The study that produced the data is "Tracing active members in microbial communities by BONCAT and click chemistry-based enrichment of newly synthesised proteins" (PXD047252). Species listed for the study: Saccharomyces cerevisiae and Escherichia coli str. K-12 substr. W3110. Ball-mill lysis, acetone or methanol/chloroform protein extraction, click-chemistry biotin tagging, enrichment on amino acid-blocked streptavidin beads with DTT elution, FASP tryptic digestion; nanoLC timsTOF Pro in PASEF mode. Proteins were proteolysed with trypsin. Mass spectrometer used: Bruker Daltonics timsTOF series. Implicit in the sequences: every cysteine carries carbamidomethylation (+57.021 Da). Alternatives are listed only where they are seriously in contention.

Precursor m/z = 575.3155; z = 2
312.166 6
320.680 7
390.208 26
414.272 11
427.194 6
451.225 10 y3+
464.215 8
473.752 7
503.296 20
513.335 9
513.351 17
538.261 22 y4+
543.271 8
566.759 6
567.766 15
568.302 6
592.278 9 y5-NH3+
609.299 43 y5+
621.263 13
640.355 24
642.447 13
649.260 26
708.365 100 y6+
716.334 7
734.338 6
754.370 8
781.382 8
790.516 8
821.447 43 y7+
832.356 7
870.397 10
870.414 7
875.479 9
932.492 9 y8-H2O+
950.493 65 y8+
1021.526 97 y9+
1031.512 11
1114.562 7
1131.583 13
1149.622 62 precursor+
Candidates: {"KAEIVASFER": 0.99}
PTMs: none; Chemical formula: C51H84N14O16; Bond coverage: 7 of 9; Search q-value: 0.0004; Protein match: Inorganic pyrophosphatase (ppa, P0A7B0); Taxon: Escherichia coli; Neutral mass: 1148.616 Da; Termini: one end was not made by the enzyme; Stretches of unproven order: F8-R10